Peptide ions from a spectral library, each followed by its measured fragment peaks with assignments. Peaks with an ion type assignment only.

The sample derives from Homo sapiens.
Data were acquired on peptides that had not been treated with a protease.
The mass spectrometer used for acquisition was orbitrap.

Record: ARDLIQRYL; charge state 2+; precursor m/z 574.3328
(112.087;28) immonium R-NH3
(132.102;26) y1
(136.076;266) immonium Y
(211.119;93) b2-NH3
(228.146;26) b2
(295.166;18) y2
(326.146;68) b3-NH3
(343.172;42) b3
(418.741;17) b7-NH3(2+)
(434.240;20) y3-NH3
(439.229;22) b4-NH3
(451.266;18) y3
(456.256;52) b4
(541.346;39) a5
(569.340;119) b5
(579.324;73) y4
(669.404;24) a6
(692.408;113) y5
(697.400;61) b6
(805.494;114) y6
(825.504;45) a7
(836.472;74) b7-NH3
(853.499;153) b7
(920.519;178) y7
(1059.595;69) y8-NH3
(1147.658;999) precursor
Probability correct: 99%

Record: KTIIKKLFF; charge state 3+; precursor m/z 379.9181
(120.081;999) immonium F
(166.086;255) y1
(213.124;50) b2-NH3
(313.155;33) y2
(326.208;30) b3-NH3
(370.282;35) internal IKK
(483.366;37) internal IIKK
(517.349;36) internal KKLF
(554.334;28) y4
(584.413;18) b5
(682.429;57) y5
(795.515;35) y6
Probability correct: 98%

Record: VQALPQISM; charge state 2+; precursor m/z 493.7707
(150.059;999) y1
(211.109;146) b2-NH3
(228.135;791) b2
(237.091;654) y2
(299.173;975) b3
(313.188;105) internal QAL
(339.204;385) internal LPQ
(384.261;245) a4
(395.231;174) b4-NH3
(412.257;668) b4
(426.237;88) internal PQIS
(637.369;106) b6
Probability correct: 99%

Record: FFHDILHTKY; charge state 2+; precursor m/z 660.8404
(110.071;999) immonium H
(120.081;742) immonium F
(136.076;79) immonium Y
(212.140;54) internal TK-H2O
(230.150;165) internal TK
(239.114;95) internal HT
(251.151;102) internal LH
(253.094;334) internal HD
(257.140;42) internal FH-CO
(267.150;236) a2
(285.135;117) internal FH
(293.150;50) y2-NH3
(310.176;184) y2
(349.198;155) internal HTK-H2O
(352.198;47) internal LHT
(364.234;47) internal ILH
(366.177;170) internal HDI
(367.209;63) internal HTK
(400.162;103) internal FHD
(411.224;80) y3
(414.193;73) b3-H2O
(432.203;166) b3
(479.261;300) internal HDIL
(513.246;53) internal FHDI
(513.772;87) y8(2+)
(530.272;88) y4-H2O
(547.230;275) b4
(548.283;124) y4
(643.359;40) y5-H2O
(773.399;122) b6
(774.454;32) y6
(871.470;94) y7-H2O
(882.462;38) a7
(889.483;105) y7
(910.460;45) b7
(1008.528;178) y8-H2O
(1026.537;63) y8
Probability correct: 99%

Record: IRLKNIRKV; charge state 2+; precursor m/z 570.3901
(246.181;13) y2
(253.166;68) b2-NH3
(270.193;21) b2
(313.211;13) b5(2+)
(608.387;13) b5-NH3
(625.415;20) b5
(629.408;21) y5
(710.503;25) a6
(738.497;17) b6
(757.504;45) y6
(853.565;14) y7-NH3
(870.587;110) y7
(877.571;44) b7-NH3
(894.598;74) b7
(1005.667;62) b8-NH3
(1009.663;60) y8-NH3
(1022.693;110) b8
(1026.692;17) y8
(1139.772;999) precursor
Probability correct: 99%

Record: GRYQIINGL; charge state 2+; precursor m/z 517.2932
(132.102;255) y1
(136.076;999) immonium Y
(189.123;133) y2
(197.103;82) b2-NH3
(214.130;46) b2
(285.156;50) y3-H2O
(377.193;47) b3
(477.255;91) a4
(488.225;44) b4-NH3
(505.252;486) b4
(590.341;742) a5
(618.335;539) b5
(703.424;302) a6
(731.419;141) b6
(817.470;70) a7
(845.463;162) b7
(874.490;99) a8
(902.484;73) b8
Probability correct: 99%